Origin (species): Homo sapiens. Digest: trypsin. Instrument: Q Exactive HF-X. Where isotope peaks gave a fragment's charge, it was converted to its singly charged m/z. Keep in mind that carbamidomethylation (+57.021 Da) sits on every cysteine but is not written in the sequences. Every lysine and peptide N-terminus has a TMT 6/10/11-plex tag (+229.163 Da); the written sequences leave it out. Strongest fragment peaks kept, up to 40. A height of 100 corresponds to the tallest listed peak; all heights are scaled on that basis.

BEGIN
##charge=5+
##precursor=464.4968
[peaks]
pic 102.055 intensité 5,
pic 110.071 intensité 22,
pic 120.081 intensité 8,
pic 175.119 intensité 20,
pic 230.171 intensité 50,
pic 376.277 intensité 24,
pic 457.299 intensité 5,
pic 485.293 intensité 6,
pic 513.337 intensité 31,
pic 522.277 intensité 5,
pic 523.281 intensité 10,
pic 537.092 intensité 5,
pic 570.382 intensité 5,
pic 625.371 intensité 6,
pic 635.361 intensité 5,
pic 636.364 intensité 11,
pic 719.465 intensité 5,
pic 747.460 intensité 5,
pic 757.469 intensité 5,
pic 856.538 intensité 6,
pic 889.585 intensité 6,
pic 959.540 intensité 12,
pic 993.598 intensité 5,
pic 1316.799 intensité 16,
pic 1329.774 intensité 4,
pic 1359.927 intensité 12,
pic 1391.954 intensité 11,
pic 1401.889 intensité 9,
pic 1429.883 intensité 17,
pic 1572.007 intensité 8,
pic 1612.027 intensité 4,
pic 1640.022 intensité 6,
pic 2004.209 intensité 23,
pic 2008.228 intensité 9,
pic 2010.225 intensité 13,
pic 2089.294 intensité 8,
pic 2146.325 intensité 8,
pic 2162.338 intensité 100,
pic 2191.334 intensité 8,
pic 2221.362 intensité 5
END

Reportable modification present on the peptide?
Nope.

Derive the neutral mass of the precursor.
Multiplying (m/z − 1.00728) by 5 gives a neutral mass of 2317.448 Da.

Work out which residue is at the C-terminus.
Arginine, written R.

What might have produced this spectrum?
1) CKPDKLPLFKR, 99%

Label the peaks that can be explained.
{"175.119": "y1", "889.585": "y5", "1359.927": "y7", "1572.007": "y9", "747.460": "b2", "959.540": "b4", "1316.799": "b5", "1429.883": "b6", "1640.022": "b8", "719.465": "a2", "1401.889": "a6", "1612.027": "a8", "120.081": "F immonium", "230.171": "intact tag"}

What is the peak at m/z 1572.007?
The annotation at m/z 1572.007 is y9, which stands for the last 9 residues (PDKLPLFKR), charge 1+.

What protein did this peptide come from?
Large ribosomal subunit protein mL65 (MRPS30, Q9NP92), residues 266 to 276.

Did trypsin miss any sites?
The chain stayed uncut after K5 and K10, which makes 2.

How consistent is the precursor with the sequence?
m/z (calc) = 464.4969; error = -0.1 ppm.